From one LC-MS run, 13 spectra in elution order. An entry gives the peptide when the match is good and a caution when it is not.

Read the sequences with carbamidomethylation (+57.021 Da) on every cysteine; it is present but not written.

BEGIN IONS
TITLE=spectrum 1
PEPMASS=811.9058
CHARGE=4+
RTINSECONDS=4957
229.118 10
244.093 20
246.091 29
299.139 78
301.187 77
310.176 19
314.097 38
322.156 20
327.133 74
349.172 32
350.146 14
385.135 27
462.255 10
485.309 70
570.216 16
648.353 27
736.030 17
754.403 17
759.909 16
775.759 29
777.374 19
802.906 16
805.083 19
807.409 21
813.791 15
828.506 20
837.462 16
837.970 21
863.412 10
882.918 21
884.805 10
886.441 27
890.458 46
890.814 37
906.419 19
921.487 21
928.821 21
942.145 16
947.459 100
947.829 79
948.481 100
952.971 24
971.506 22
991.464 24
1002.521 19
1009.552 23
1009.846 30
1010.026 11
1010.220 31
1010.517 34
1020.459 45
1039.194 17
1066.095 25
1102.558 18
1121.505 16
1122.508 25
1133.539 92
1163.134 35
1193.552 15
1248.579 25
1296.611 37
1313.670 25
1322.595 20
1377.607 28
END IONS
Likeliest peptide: ESDAGDCAIGHLTLEGYKQQELNGQILRK via the M+1 peak (0.90)
Mods: only the fixed ones
Chemical formula: C137H223N41O48S
Matched intensity: 21%
Source protein: Acid phosphatase (NEMVEDRAFT_v1g239170, A7RLP2)
Protein's organism: Nematostella vectensis
Residues the ladder does not order: E1-S2, D6-I9, G10-H11, T13-E15, G16-L22, N23-K29
Interpreted peaks: 828.51 (y7+); 837.97 (y14++); 1009.55 (y17++); 1066.10 (y18++); 1163.13 (y20++); 775.76 (y20+++); 928.82 (y24+++); 947.83 (y25+++); 971.51 (y26+++); 1009.85 (y27+++); 314.10 (b3-H2O+); 385.14 (b4-H2O+); 807.41 (parent-NH3++++); 244.09 (int. DAG)

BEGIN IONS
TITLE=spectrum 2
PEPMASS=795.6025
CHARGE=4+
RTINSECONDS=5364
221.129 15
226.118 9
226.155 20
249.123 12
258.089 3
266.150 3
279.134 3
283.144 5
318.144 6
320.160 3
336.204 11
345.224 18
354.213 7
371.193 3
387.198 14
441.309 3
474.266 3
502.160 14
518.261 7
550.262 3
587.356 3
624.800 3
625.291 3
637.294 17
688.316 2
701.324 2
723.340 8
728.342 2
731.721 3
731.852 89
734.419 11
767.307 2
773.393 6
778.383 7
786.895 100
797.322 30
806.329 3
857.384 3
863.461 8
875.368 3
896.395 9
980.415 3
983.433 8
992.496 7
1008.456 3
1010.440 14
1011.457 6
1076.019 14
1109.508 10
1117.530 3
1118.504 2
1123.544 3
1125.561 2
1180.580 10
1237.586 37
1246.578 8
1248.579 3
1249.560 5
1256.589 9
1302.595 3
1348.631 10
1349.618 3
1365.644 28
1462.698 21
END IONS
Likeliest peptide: TFAPWQCDKPAPPAPCEDVNVCSYPDR via the M+2 peak (0.90)
Mods: only the fixed ones
Chemical formula: C138H201N37O44S3
Matched intensity: 19%
Source protein: NodB homology domain-containing protein (NEMVEDRAFT_v1g140878, A7T0W4)
Protein's organism: Nematostella vectensis
Residues the ladder does not order: T1-F2, P4-A11, P12-D18, P25-R27
Interpreted peaks: 387.20 (y3+); 550.26 (y4+); 637.29 (y5+); 797.32 (y6+); 896.40 (y7+); 1010.44 (y8+); 1109.51 (y9+); 249.12 (b2+); 320.16 (b3+); 1302.60 (b11+); 221.13 (a2+)

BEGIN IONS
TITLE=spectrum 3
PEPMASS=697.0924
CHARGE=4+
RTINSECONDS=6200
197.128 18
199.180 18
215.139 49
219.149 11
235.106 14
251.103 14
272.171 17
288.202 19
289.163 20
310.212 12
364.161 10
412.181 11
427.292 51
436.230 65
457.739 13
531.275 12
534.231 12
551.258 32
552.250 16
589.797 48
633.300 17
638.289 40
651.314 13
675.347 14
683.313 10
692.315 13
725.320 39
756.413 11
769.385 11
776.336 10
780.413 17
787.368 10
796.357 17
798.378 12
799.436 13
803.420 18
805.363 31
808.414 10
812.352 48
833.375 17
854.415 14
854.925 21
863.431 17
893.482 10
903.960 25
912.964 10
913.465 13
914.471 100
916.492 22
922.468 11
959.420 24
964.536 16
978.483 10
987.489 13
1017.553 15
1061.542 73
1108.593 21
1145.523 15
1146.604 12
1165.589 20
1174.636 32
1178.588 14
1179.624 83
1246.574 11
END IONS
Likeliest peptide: FVRPLADDFIPEHTSVFSSSDFGGR via the M+2 peak (0.99)
Mods: none
Chemical formula: C126H183N33O39
Matched intensity: 52%
Source protein: Rho GTPase-activating protein 5 (NEMVEDRAFT_v1g240750, A7RUA5)
Protein's organism: Nematostella vectensis
Residues the ladder does not order: F1-D7, P11-E12, G23-R25
Interpreted peaks: 289.16 (y3+); 436.23 (y4+); 551.26 (y5+); 638.29 (y6+); 725.32 (y7+); 812.35 (y8+); 959.42 (y9+); 1145.52 (y11+); 1246.57 (y12+); 692.32 (y13++); 805.36 (y15++); 799.44 (b7+); 914.47 (b8+); 457.74 (b8++); 1061.54 (b9+); 531.28 (b9++); 1174.64 (b10+); 769.39 (b13++); 863.43 (b15++); 912.96 (b16++); 534.23 (y5-NH3+); 683.31 (y13-H2O++); 796.36 (y15-H2O++); 854.93 (b15-NH3++); 903.96 (b16-H2O++); 219.15 (a2+); 235.11 (int. FS); 364.16 (int. PEH); 913.47 (b16++ isotope)

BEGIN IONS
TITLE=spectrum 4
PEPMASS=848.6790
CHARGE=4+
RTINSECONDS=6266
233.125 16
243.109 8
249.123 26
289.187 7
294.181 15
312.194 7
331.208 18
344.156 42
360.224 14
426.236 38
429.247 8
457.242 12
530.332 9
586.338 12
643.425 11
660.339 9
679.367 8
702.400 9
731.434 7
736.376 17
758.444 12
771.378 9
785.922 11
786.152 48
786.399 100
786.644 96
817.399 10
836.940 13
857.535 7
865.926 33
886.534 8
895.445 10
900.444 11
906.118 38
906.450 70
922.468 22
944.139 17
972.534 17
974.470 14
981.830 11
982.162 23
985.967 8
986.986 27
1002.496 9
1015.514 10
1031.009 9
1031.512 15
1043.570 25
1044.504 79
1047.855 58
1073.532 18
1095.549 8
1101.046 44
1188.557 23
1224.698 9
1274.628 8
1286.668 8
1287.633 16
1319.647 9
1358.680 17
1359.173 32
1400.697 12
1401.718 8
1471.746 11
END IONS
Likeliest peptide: TFPTLNPATEEKICDVSEADKADVDIAVAAAK via the M+2 peak (0.95)
Mods: only the fixed ones
Chemical formula: C146H237N37O53S
Matched intensity: 41%
Source protein: Aldehyde dehydrogenase domain-containing protein (NEMVEDRAFT_v1g245626, A7SJA5)
Protein's organism: Nematostella vectensis
Residues the ladder does not order: T1-F2, P7-A8, T9-K12, C14-D15, V16-E18, A19-D20, D23-V24, A27-V28, A30-K32
Interpreted peaks: 289.19 (y3+); 360.22 (y4+); 530.33 (y6+); 643.43 (y7+); 758.44 (y8+); 972.53 (y10+); 1043.57 (y11+); 586.34 (y12++); 679.37 (y14++); 836.94 (y17++); 974.47 (y19++); 1031.01 (y20++); 1274.63 (y24++); 1358.68 (y26++); 906.12 (y26+++); 944.14 (y27+++); 981.83 (y28+++); 1015.51 (y29+++); 1047.86 (y30+++); 249.12 (b2+); 900.44 (b16-NH3++); 294.18 (int. PTL-H2O); 312.19 (int. PTL); 426.24 (int. PTLN); 906.45 (y26+++ isotope); 982.16 (y28+++ isotope); 1031.51 (y20++ isotope); 1359.17 (y26++ isotope)

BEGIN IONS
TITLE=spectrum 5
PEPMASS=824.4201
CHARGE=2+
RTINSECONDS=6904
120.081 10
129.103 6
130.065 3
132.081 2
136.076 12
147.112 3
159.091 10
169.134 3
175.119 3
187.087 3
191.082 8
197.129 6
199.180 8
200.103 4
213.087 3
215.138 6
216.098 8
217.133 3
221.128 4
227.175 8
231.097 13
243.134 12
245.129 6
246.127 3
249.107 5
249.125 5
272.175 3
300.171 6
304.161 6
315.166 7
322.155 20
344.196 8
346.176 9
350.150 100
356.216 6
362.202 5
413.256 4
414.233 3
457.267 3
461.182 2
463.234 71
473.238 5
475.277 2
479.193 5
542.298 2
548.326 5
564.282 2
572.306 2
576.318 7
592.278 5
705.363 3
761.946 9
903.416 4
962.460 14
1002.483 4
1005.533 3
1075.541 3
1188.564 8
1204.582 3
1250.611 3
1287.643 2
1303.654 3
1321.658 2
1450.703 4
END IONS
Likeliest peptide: VPFVELPTMTIDER via the M+1 peak (0.70)
Interpreted peaks: 175.12 (y1+); 304.16 (y2+); 962.46 (y8+); 1075.54 (y9+); 1204.58 (y10+); 1303.65 (y11+); 1450.70 (y12+); 197.13 (b2+); 344.20 (b3+); 572.31 (b5+); 169.13 (a2+); 120.08 (Imm-F)

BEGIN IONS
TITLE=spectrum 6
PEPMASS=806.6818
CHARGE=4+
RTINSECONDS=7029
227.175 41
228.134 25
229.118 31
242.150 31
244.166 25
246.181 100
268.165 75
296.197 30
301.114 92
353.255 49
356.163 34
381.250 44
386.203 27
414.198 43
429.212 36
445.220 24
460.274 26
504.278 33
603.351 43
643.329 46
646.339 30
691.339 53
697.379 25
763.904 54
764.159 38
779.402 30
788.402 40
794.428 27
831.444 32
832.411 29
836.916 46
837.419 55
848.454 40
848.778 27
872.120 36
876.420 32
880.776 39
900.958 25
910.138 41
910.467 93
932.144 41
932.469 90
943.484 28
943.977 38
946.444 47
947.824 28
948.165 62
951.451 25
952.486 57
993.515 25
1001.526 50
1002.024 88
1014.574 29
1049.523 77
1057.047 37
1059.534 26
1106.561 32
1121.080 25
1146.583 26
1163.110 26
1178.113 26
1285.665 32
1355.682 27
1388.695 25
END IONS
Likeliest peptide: IGPLLDASTIQAQIKPCLDKLNADADVDVK via the M+2 peak (0.85); alternatively IGPLLDASTIQ(+0.98)AQIKPCLDKLNADADVDVK via the M+1 peak (0.05)
Mods: only the fixed ones
Chemical formula: C140H237N37O47S
Matched intensity: 42%
Source protein: Phosphatase PP2A regulatory subunit A/Splicing factor 3B subunit 1-like HEAT repeat domain-containing protein (NEMVEDRAFT_v1g237453, A7SRI7)
Protein's organism: Nematostella vectensis
Residues the ladder does not order: I1-P3, D6-I10, A12-I14, C17-K20, A23-D24, A25-D26, V27-D28, V29-K30
Interpreted peaks, taking the likeliest candidate: 246.18 (y2+); 460.27 (y4+); 646.34 (y6+); 832.41 (y8+); 946.44 (y9+); 1059.53 (y10+); 788.40 (y14++); 836.92 (y15++); 900.96 (y16++); 1057.05 (y19++); 1121.08 (y20++); 910.14 (y25+++); 947.82 (y26+++); 268.17 (b3+); 381.25 (b4+); 643.33 (y12-NH3++); 1355.68 (y25-H2O++); 353.26 (a4+); 301.11 (int. NAD); 414.20 (int. LNAD); 837.42 (y15++ isotope); 910.47 (y25+++ isotope); 948.17 (y26+++ isotope)

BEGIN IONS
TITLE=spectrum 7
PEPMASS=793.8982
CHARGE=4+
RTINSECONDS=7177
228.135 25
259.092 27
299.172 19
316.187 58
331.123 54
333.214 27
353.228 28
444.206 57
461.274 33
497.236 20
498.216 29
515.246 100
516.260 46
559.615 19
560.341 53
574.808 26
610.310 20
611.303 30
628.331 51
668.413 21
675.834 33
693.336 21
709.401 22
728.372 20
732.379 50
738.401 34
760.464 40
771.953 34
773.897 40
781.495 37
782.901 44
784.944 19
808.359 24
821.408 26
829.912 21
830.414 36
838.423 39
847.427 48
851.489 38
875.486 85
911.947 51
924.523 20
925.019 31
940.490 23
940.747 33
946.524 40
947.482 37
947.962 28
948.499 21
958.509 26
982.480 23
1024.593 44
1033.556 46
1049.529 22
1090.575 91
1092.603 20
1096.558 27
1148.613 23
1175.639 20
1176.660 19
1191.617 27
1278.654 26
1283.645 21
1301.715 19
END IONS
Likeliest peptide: GHGAQELDKLVSDLTEEASTGSADSIVQSVK via the M+1 peak (0.99)
Mods: none
Chemical formula: C132H219N37O53
Matched intensity: 49%
Source protein: Tudor domain-containing protein (NEMVEDRAFT_v1g214512, A7SMF2)
Protein's organism: Nematostella vectensis
Residues the ladder does not order: G1-L7, K9-L10, S12-D13, S25-I26, S29-K31
Interpreted peaks: 333.21 (y3+); 461.27 (y4+); 560.34 (y5+); 760.46 (y7+); 875.49 (y8+); 946.52 (y9+); 1033.56 (y10+); 1090.58 (y11+); 1191.62 (y12+); 1278.65 (y13+); 693.34 (b7+); 808.36 (b8+); 1049.53 (b10+); 1148.61 (b11+); 574.81 (b11++); 675.83 (b13++); 732.38 (b14++); 782.90 (b15++); 847.43 (b16++); 911.95 (b17++); 316.19 (y3-NH3+); 773.90 (b15-H2O++); 838.42 (b16-H2O++); 982.48 (b19-NH3++); 228.14 (int. VQ); 259.09 (int. EE); 331.12 (int. GSAD)

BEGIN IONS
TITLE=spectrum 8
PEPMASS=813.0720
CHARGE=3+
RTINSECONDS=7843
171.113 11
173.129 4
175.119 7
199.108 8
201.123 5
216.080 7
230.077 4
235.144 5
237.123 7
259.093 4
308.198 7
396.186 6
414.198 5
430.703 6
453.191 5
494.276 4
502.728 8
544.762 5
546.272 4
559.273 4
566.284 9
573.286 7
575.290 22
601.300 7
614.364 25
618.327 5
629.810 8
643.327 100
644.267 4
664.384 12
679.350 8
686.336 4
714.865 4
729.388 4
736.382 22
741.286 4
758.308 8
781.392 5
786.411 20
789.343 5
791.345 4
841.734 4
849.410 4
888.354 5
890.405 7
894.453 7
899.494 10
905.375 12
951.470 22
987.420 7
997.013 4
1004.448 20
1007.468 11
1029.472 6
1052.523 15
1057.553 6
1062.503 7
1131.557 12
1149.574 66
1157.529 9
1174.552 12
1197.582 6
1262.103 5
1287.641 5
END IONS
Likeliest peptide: NPGPDNYFVLGLPTGGTPLGMYR via the M+1 peak (0.90)
Mods: none
Chemical formula: C111H166N28O32S
Matched intensity: 41%
Source protein: Glucosamine-6-phosphate isomerase (NEMVEDRAFT_v1g180131, A7RND1)
Protein's organism: Nematostella vectensis
Residues the ladder does not order: N1-Y7, L10-G11, G16-T17, P18-Y22
Interpreted peaks: 175.12 (y1+); 736.38 (y6+); 894.45 (y8+); 951.47 (y9+); 1052.52 (y10+); 1149.57 (y11+); 575.29 (y11++); 758.31 (b7+); 905.38 (b8+); 1004.45 (b9+); 1174.55 (b11+); 1287.64 (b12+); 1131.56 (y11-H2O+); 566.28 (y11-H2O++); 741.29 (b7-NH3+); 888.35 (b8-NH3+); 987.42 (b9-NH3+); 1157.53 (b11-NH3+); 414.20 (int. PTGGT); 644.27 (int. PGPDNY)

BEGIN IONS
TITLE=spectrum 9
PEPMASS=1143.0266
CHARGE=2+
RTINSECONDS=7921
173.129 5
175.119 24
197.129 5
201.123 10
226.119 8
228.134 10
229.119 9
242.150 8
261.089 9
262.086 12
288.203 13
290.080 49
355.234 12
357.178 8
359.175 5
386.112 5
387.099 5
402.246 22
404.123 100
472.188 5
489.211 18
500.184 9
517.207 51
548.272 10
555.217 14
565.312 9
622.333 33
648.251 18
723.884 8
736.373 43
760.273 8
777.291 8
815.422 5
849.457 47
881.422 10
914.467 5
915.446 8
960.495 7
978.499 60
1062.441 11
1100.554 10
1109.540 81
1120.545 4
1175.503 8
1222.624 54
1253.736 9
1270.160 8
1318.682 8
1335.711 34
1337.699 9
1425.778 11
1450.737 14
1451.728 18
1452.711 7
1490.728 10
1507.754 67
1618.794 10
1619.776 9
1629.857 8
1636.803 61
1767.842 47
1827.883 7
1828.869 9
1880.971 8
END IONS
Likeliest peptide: CENLMEGDLLMELNGYNLR via the M+1 peak (0.99)
Mods: only the fixed ones
Chemical formula: C95H154N26O33S3
Matched intensity: 81%
Source protein: Uncharacterized protein (NEMVEDRAFT_v1g20232, A7S157)
Protein's organism: Nematostella vectensis
Residues the ladder does not order: C1-E2
Interpreted peaks: 175.12 (y1+); 288.20 (y2+); 402.25 (y3+); 565.31 (y4+); 622.33 (y5+); 736.37 (y6+); 849.46 (y7+); 978.50 (y8+); 1109.54 (y9+); 1222.62 (y10+); 1335.71 (y11+); 1450.74 (y12+); 1507.75 (y13+); 1636.80 (y14+); 1767.84 (y15+); 290.08 (b2+); 404.12 (b3+); 517.21 (b4+); 648.25 (b5+); 777.29 (b6+); 1175.50 (b10+); 960.50 (y8-H2O+); 1318.68 (y11-NH3+); 1490.73 (y13-NH3+); 1618.79 (y14-H2O+); 1619.78 (y14-NH3+); 386.11 (b3-H2O+); 387.10 (b3-NH3+); 500.18 (b4-NH3+); 262.09 (a2+); 489.21 (a4+); 201.12 (int. DL-CO); 228.13 (int. NL); 229.12 (int. DL); 261.09 (int. ME); 357.18 (int. ENL); 359.18 (int. NLM)

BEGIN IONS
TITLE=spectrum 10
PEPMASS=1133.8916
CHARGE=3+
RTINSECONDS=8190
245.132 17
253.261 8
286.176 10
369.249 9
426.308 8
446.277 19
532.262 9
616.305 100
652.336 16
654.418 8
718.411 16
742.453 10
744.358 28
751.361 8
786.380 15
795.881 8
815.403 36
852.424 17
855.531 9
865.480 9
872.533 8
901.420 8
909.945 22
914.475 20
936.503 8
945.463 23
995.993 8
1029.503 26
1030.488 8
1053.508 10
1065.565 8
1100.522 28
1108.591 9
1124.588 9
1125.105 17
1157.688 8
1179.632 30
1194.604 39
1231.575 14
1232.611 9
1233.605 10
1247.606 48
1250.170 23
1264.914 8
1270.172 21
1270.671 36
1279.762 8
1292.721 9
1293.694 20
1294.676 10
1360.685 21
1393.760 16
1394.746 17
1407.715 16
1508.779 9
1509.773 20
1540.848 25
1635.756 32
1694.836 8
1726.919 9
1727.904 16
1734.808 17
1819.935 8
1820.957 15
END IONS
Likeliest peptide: KYGDEHGLAFIEASALDATNVEEAFQQTITK via the M+3 peak (0.90)
Mods: none
Chemical formula: C150H230N38O52
Matched intensity: 28%
Source protein: Ras-related protein Rab-25 (NEMVEDRAFT_v1g174073, A7ST94)
Protein's organism: Nematostella vectensis
Residues the ladder does not order: K1-I11, E12-L16, D17-A18, Q26-K31
Interpreted peaks: 718.41 (y6+); 865.48 (y7+); 936.50 (y8+); 1065.57 (y9+); 1194.60 (y10+); 1293.69 (y11+); 1407.72 (y12+); 1508.78 (y13+); 1694.84 (y15+); 616.31 (b11++); 1100.52 (b10-H2O+); 751.36 (b14-NH3++); 786.38 (b15-H2O++); 1509.77 (y13+ isotope)

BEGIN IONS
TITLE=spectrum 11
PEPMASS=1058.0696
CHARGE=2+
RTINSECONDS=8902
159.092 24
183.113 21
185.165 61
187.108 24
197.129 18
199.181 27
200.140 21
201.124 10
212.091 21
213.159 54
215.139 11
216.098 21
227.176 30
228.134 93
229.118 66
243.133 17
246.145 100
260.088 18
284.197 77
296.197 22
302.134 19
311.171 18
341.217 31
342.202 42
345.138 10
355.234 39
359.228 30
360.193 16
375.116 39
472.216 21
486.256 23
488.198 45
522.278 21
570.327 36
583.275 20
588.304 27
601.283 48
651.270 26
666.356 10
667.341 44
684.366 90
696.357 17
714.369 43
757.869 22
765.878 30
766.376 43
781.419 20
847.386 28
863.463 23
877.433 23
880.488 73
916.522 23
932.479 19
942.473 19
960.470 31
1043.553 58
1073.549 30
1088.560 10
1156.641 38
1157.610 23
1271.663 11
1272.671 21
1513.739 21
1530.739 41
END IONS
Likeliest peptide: VIAASQNPVYLDSDGLLLNL (0.99)
Mods: none
Chemical formula: C95H155N23O31
Matched intensity: 62%
Source protein: Prohibitin (NEMVEDRAFT_v1g242223, A7S1L7)
Protein's organism: Nematostella vectensis
Cleavage: one end was not made by the enzyme
Residues the ladder does not order: V1-I2, S5-Q6, S13-G15, N19-L20
Interpreted peaks: 246.15 (y2+); 359.23 (y3+); 213.16 (b2+); 284.20 (b3+); 355.23 (b4+); 570.33 (b6+); 684.37 (b7+); 781.42 (b8+); 880.49 (b9+); 1043.55 (b10+); 1156.64 (b11+); 1271.66 (b12+); 1530.74 (b15+); 228.13 (y2-H2O+); 229.12 (y2-NH3+); 341.22 (y3-H2O+); 342.20 (y3-NH3+); 942.47 (y9-NH3+); 666.36 (b7-H2O+); 667.34 (b7-NH3+); 863.46 (b9-NH3+); 185.17 (a2+); 197.13 (int. PV); 199.18 (int. LL-CO); 216.10 (int. SQ); 227.18 (int. LL); 260.09 (int. SDG); 311.17 (int. NPV); 360.19 (int. PVY); 375.12 (int. DSDG); 588.30 (int. PVYLD)

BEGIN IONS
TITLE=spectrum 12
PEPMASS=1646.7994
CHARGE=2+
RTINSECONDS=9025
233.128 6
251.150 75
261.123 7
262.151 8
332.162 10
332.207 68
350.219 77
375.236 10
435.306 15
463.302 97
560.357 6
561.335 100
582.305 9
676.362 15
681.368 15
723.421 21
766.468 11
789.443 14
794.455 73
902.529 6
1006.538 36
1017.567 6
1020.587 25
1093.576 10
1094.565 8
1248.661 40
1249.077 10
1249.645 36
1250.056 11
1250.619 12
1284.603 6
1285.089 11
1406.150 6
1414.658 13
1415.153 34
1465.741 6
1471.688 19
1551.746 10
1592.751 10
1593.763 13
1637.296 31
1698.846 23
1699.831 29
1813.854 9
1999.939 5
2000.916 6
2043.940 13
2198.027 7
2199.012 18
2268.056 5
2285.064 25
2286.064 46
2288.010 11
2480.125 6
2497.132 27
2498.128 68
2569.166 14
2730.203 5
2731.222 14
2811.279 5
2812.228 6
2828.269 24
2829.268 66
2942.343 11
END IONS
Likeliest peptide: HLVLPYAPDSPTGEDFSTDTMN(+0.98)IIDSVLSR via the M+1 peak (0.85)
Mods: deamidation on N22
Chemical formula: C144H223N35O51S
Matched intensity: 78%
Source protein: Uncharacterized protein (NEMVEDRAFT_v1g245263, A7SH96)
Protein's organism: Nematostella vectensis
Residues the ladder does not order: H1-L2, P8-D9, P11-T12, G13-D15, F16-S17, T18-D19, T20-M21, S26-V27, S29-R30
Interpreted peaks: 262.15 (y2+); 375.24 (y3+); 561.34 (y5+); 676.36 (y6+); 789.44 (y7+); 902.53 (y8+); 1017.57 (y9+); 1249.65 (y11+); 1465.74 (y13+); 1699.83 (y15+); 2000.92 (y18+); 2199.01 (y20+); 2286.06 (y21+); 2498.13 (y23+); 2569.17 (y24+); 1285.09 (y24++); 2829.27 (y26+); 1415.15 (y26++); 2942.34 (y27+); 1471.69 (y27++); 251.15 (b2+); 350.22 (b3+); 463.30 (b4+); 560.36 (b5+); 723.42 (b6+); 794.46 (b7+); 1006.54 (b9+); 1093.58 (b10+); 1592.75 (b15+); 2731.22 (b25+); 2268.06 (y21-H2O+); 2480.13 (y23-H2O+); 2811.28 (y26-H2O+); 2812.23 (y26-NH3+); 1406.15 (y26-H2O++); 332.21 (b3-H2O+); 435.31 (a4+); 766.47 (a7+); 1637.30 (parent-H2O++); 233.13 (int. PY-CO); 261.12 (int. PY); 332.16 (int. PYA); 1593.76 (b15+ isotope)

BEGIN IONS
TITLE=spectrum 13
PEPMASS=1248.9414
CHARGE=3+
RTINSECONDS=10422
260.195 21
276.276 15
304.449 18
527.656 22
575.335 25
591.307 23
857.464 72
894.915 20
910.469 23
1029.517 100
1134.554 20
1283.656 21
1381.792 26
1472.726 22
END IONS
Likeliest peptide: YSILNP(+15.99)GYYELWEFMIYATNDIGDGPQSDIIK via the M+3 peak (0.40); alternatively YSILNPGYYELWEFM(+15.99)IYATNDIGDGPQSDIIK via the M+3 peak (0.20)
Interpreted peaks, taking the likeliest candidate: 260.20 (y2+); 575.34 (y5+); 857.46 (y8+); 1029.52 (y10+); 1472.73 (y14+); 910.47 (y17++); 591.31 (b5+)

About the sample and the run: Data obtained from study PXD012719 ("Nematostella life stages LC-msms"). The sample was sourced from Nematostella vectensis. The peptides result from digestion with trypsin. The instrument in this experiment was Q Exactive; ions were fragmented by HCD.